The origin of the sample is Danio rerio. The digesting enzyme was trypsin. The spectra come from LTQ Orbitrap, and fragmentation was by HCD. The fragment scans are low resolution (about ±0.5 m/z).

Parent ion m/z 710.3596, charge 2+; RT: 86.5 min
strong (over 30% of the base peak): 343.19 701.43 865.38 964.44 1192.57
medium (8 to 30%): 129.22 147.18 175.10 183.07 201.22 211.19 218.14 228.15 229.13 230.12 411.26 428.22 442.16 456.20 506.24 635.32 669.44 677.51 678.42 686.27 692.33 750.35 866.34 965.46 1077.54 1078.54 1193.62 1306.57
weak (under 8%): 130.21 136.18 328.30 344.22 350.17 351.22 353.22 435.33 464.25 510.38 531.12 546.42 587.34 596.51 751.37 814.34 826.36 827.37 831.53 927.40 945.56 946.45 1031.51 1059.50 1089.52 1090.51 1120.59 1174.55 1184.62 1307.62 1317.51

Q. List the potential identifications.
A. LNDLVDDEAFIR
Match confidence: very high, 99%
Also possible: n/a

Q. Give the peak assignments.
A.
mz,ion
175.10,y1
211.19,b2-17
228.15,b2
343.19,b3
428.22,a4
435.33,y3
456.20,b4
506.24,y4
635.32,y5
701.43,prec-18(2+)
750.35,y6
751.37,y6 isotope
865.38,y7
866.34,y7 isotope
946.45,y8-18
964.44,y8
965.46,y8 isotope
1059.50,y9-18
1077.54,y9
1078.54,y9 isotope
1174.55,y10-18
1192.57,y10
1193.62,y10 isotope
1306.57,y11
1307.62,y11 isotope

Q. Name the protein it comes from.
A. Glycogen phosphorylase, liver form isoform X2 (pygl, A0AC58H0W7), residues 531 to 542.